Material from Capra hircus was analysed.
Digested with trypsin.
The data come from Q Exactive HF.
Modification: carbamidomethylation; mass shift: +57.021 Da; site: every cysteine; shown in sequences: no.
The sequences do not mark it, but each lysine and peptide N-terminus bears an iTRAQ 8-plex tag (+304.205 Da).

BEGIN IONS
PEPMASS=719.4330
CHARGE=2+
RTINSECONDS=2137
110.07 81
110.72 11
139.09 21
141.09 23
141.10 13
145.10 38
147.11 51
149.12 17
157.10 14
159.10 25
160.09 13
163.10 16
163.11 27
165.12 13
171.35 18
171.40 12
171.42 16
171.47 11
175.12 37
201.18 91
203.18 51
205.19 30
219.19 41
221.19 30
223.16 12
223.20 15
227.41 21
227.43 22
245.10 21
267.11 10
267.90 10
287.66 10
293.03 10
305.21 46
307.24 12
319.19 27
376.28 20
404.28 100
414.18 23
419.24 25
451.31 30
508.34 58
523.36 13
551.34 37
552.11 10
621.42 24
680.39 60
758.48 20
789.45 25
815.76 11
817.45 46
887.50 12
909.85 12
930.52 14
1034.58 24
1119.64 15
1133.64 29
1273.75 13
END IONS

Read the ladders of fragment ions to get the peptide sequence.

Converting the precursor at m/z 719.4330 (2+) to neutral mass gives 1436.851 Da.

Take water plus a proton (19.018) as the start and read the y series from the C-terminus:
y1 451.31: +432.29 = K(+304.21)
y2 508.34: +57.03 = G
y3 621.42: +113.08 = L/I
y4 758.48: +137.06 = H
y6 1034.58: +276.10 = a gap that fits E + F (order open)
Beyond the last y ion, up to the whole peptide (MH+): 403.28 = V with the terminal +304.21

The b series is read from the N-terminus and starts from a proton (1.007):
b1 404.28: +403.27 = V with the terminal +304.21
b2 551.34: +147.06 = F
b3 680.39: +129.05 = E
b4 817.45: +137.06 = H
b5 930.52: +113.07 = L/I
MH+ - H2O - last b ion: 489.33 = a gap that fits G + K(+304.21) (order open)

Calculated mass 1436.860 Da; matched peptide VFEHIGK. The ladders do not distinguish L from I.

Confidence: secure, 99%
Fragment ions: 110.07 (immonium H), 305.21 (intact tag), 376.28 (a1+), 404.28 (b1+), 414.18 (FEH internal), 451.31 (y1+), 508.34 (y2+), 523.36 (a2+), 551.34 (b2+), 621.42 (y3+), 680.39 (b3+), 758.48 (y4+), 789.45 (a4+), 817.45 (b4+), 930.52 (b5+), 1034.58 (y6+)